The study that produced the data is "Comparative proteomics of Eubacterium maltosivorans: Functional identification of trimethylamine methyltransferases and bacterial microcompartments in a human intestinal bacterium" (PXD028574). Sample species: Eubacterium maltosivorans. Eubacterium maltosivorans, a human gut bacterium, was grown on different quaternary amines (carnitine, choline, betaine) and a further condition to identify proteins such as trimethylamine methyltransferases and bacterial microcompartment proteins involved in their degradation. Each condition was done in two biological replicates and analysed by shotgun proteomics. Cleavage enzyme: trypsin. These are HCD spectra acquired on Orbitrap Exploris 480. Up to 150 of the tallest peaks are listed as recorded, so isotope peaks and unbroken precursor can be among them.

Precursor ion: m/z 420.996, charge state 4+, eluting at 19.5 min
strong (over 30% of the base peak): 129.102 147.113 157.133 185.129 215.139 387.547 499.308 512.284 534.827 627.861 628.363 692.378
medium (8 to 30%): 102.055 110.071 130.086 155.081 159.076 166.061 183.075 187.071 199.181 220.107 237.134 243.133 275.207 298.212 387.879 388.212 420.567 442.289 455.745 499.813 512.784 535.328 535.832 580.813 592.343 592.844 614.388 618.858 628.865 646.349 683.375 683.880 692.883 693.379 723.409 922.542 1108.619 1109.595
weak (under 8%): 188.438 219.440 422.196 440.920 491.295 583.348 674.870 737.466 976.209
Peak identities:
| m/z | ion |
|---|---|
| 147.11 | y1 +K |
| 275.21 | y2 +K |
| 614.39 | y5 +PEL |
| 442.29 | y7²⁺ +LR |
| 499.31 | y8²⁺ +N |
| 534.83 | y9²⁺ +A |
| 592.34 | y10²⁺ +D |
| 627.86 | y11²⁺ +A |
| 692.38 | y12²⁺ +E |
| 185.13 | b2 +AL |
| 298.21 | b3 +L |
| 512.28 | b14³⁺ |
| 129.10 | y1-H2O |
| 130.09 | y1-NH3 |
| 583.35 | y10-H2O²⁺ |
| 618.86 | y11-H2O²⁺ |
| 683.38 | y12-H2O²⁺ |
| 157.13 | a2 |
| 159.08 | int. AD-CO |
| 187.07 | int. AD |
| 215.14 | int. LE-CO |
| 243.13 | int. LE |
| 102.06 | immonium E |
| 499.81 | y8²⁺+i |
| 535.33 | y9²⁺+i |
| 535.83 | y9²⁺+2i |
| 592.84 | y10²⁺+i |
| 628.36 | y11²⁺+i |
| 628.87 | y11²⁺+2i |
| 683.88 | y12-H2O²⁺+i |
| 692.88 | y12²⁺+i |
| 693.38 | y12²⁺+2i |
First choice: ALLEADANLRPELKK (0.99)
Calculated mass: 1679.9570 Da
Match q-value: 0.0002
From protein: Small ribosomal subunit protein uS9 (rpsI, A0A4P9CA95)
Protein positions: 86-100
Order not shown by the fragments: A1-L2, L9-R10, P11-L13